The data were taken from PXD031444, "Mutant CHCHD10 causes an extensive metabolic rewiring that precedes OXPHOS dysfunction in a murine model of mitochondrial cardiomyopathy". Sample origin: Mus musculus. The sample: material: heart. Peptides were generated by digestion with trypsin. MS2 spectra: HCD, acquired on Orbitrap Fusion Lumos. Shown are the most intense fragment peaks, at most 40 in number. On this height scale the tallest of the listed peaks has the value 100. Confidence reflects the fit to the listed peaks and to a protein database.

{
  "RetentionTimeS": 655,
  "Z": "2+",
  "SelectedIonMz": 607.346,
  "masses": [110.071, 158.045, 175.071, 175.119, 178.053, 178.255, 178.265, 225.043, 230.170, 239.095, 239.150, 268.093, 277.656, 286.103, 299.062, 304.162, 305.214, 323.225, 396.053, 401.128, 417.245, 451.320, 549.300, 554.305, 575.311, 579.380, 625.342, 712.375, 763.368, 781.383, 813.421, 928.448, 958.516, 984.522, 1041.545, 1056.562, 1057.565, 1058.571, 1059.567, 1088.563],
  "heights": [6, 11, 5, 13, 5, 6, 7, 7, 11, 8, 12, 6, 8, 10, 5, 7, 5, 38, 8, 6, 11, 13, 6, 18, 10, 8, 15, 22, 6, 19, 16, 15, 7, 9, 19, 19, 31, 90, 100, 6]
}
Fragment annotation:
239.150,b2-NH3
305.214,tag ion
451.320,y1
549.300,y6-NH3(2+)
579.380,y2
763.368,b6
958.516,y5
Sequences that fit:
1) VRESYQK(+304.21) | likely, 65%
Measured neutral mass: 1212.677 Da